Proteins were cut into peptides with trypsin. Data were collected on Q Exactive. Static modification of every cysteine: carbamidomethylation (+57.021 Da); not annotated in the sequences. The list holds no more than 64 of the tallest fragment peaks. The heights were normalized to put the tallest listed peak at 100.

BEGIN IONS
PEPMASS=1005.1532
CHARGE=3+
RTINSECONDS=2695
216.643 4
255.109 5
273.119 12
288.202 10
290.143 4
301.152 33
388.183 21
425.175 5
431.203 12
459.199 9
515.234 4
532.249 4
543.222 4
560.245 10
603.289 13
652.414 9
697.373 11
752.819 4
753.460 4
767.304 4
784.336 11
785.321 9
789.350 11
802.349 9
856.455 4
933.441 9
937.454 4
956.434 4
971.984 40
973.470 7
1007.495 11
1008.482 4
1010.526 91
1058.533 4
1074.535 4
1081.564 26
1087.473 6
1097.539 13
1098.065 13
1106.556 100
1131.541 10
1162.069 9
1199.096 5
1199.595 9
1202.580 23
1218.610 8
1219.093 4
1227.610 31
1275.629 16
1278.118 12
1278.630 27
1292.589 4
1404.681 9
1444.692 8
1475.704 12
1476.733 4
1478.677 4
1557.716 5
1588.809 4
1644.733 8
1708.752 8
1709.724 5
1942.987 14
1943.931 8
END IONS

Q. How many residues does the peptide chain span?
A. Its length is 30 residues.

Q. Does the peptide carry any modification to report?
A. No.

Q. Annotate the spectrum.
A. y2 +DR at 290.143 | y8 at 856.455 | y10 +PG at 1010.526 | y11 +A at 1081.564 | y12 +H at 1218.610 | y13 +G at 1275.629 | y14 +E at 1404.681 | y15 +A at 1475.704 | y16 +L at 1588.809 | y19 +PEQ at 1942.987 | y19 2+ at 971.984 | y20 2+ +A at 1007.495 | y22 2+ +PT at 1106.556 | y24 2+ +GQ at 1199.096 | y25 2+ +G at 1227.610 | y26 2+ +T at 1278.118 | b3 +GTN at 273.119 | b4 +W at 459.199 | b5 +T at 560.245 | b8 +GGQ at 802.349 | y22-H2O 2+ at 1097.539 | y23-NH3 2+ at 1162.069 | y25-NH3 2+ at 1219.093 | b3-H2O at 255.109 | b5-NH3 at 543.222 | b8-H2O at 784.336 | b8-NH3 at 785.321 | a4 at 431.203 | a5 at 532.249 | y24 2+ M+1 at 1199.595 | y26 2+ M+1 at 1278.630

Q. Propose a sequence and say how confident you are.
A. {"GTNWTGGQPTAPEQLAEGHAPGPGEIAVDR": 0.99}